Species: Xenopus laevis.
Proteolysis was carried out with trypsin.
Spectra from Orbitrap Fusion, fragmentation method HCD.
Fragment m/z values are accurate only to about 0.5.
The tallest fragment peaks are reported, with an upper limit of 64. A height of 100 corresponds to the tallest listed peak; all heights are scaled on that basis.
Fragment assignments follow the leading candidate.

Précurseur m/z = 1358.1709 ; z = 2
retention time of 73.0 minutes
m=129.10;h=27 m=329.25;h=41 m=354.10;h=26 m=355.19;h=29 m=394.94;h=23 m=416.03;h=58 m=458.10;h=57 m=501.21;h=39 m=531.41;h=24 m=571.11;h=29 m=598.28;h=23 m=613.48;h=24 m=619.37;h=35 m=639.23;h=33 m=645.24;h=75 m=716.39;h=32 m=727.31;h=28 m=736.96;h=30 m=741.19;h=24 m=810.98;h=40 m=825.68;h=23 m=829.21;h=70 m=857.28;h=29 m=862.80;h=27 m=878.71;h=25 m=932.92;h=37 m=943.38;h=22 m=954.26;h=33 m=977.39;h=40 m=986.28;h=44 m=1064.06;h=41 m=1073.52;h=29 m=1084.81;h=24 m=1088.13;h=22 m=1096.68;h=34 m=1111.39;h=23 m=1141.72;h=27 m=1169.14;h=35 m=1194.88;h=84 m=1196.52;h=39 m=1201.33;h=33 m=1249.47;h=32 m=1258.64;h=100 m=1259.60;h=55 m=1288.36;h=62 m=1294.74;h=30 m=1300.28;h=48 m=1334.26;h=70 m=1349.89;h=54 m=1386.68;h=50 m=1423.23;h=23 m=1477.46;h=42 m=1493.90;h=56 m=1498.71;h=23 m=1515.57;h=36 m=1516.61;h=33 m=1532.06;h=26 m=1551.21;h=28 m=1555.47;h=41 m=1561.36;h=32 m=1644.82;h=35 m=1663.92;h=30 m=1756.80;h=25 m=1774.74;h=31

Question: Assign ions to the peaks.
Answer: y3 +RLK 416.03; y4 +D 531.41; y5 +N 645.24; y7 +LV 857.28; y8 +E 986.28; y10 +NT 1201.33; y11 +G 1258.64; y12 +Q 1386.68; y13 +E 1515.57; y14 +E 1644.82; b3 +ISQ 329.25; b5 +LE 571.11; b7 +EE 829.21; y1-H2O 129.10; y6-NH3 727.31; y13-NH3 1498.71; y15-NH3 1756.80; precursor-NH3^2 1349.89; y11 13C 1259.60; y13 13C 1516.61

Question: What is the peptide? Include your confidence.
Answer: {"ISQLEEELEEEQGNTELVNDRLK": "99%"}

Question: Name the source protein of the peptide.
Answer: Myosin-9 (myh9.S, A0A1L8GGP5), residues 1731 to 1753.

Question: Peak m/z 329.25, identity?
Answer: m/z: 329.25 | Ion: b3 | Description: the first 3 residues (ISQ), charge 1+

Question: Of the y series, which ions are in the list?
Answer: y3, y4, y5, y7, y8, y10, y11, y12, y13 and y14.

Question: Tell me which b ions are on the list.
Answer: b3, b5 and b7.